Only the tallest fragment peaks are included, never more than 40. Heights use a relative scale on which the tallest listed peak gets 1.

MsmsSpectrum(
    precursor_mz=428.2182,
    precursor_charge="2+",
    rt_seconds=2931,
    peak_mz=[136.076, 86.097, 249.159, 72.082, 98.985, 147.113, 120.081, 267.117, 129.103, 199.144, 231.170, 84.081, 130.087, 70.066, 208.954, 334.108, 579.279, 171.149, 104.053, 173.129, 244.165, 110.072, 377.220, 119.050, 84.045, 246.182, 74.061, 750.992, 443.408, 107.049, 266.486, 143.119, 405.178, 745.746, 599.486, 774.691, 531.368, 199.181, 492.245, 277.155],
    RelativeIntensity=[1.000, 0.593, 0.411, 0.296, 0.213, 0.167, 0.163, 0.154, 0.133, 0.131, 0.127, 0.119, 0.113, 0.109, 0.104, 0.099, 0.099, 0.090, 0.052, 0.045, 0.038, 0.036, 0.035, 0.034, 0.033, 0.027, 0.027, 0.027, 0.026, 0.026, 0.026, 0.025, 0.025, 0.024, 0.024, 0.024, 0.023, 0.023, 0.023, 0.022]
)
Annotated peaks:
147.11	y1
246.18	y2
377.22	y3
492.25	y4
579.28	y5
277.16	b2
129.10	y1-H2O
130.09	y1-NH3
249.16	a2
334.11	SDM internal
72.08	imm(V)
84.08	imm(K-NH3)
86.10	imm(L/I)
104.05	imm(M)
136.08	imm(Y)
Matches: {"YLSDMVK": 0.99}
Modifications: none
Elemental formula: C38H62N8O12S
Mass error: +1.2 ppm
Bonds covered: 5 of 6
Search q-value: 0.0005
Protein match: Cell shape-determining protein MreB (mreB, A0A2A6WC03)
Position in protein: 307-313
Species: Helicobacter pylori
Observed mass: 854.422 Da

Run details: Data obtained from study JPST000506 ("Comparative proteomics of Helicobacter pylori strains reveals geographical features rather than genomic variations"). Sample details: organism: Helicobacter pylori. The peptides come from proteins digested with trypsin.